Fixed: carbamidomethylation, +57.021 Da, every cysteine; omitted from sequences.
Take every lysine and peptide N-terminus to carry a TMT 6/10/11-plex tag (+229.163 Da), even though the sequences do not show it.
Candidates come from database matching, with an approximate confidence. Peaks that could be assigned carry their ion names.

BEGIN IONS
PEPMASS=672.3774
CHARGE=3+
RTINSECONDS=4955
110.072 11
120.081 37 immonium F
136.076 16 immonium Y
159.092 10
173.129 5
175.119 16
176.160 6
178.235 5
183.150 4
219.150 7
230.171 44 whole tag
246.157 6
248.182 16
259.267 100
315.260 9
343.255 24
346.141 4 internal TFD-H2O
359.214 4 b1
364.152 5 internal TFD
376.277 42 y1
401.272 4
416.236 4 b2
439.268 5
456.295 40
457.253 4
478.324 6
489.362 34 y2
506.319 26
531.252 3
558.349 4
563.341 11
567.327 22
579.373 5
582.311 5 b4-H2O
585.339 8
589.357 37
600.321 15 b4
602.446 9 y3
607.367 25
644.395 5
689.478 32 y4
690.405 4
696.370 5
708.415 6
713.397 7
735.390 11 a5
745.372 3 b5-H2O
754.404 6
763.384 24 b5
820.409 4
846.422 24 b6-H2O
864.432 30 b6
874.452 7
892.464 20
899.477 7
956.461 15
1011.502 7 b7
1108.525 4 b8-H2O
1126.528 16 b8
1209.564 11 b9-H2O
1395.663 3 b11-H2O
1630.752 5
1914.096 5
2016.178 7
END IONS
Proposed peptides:
- EGPSYTFDTVSLLK, 99%
PTMs: only the fixed ones
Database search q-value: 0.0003
Species: Bacillus subtilis
Neutral mass: 2014.110 Da
Order not fixed by the main ion series: P3-S4, T9-V10

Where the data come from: Organism of origin: Bacillus subtilis PY79. Sample details: strain: PY79; material: mature spores; extract: high pH reversed-phase peptide fraction; fraction: 5. Protease used: trypsin. Acquisition instrument: Orbitrap Fusion.